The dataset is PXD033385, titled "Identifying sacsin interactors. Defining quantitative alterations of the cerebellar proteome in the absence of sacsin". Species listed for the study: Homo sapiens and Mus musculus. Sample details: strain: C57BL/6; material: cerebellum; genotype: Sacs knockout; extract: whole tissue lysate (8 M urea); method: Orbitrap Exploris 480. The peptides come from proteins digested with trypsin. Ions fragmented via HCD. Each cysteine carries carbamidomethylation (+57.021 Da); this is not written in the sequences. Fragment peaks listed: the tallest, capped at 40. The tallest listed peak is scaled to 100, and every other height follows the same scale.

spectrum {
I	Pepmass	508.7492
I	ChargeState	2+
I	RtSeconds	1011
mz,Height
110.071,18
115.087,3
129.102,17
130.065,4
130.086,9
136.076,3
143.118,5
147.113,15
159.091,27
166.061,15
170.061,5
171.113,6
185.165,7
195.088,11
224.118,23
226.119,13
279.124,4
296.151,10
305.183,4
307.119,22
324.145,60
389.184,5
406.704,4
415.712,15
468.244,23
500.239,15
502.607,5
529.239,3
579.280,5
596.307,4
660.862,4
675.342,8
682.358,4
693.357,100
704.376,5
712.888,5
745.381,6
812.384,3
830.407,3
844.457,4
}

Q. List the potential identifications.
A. WHPQYGTK
Certainty: 99%
Could also be: none close

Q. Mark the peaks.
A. imm. H (110.071), y1-H2O (129.102), y1-NH3 (130.086), imm. Y (136.076), y1 (147.113), imm. W (159.091), internal-PQ (226.119), a2 (296.151), y3 (305.183), b2 (324.145), internal-PQY (389.184), y7-H2O²⁺ (406.704), y7²⁺ (415.712), y4 (468.244), precursor-NH3²⁺ (500.239), y5-NH3 (579.280), y5 (596.307), y6-H2O (675.342), y6 (693.357), y7 (830.407)

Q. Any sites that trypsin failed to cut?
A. No, none.

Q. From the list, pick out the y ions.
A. y1, y3, y4, y5, y6 and y7.

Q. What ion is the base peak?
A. m/z 693.357 represents y6, namely the last 6 residues (PQYGTK), charge 1+.

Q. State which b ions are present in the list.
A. b2.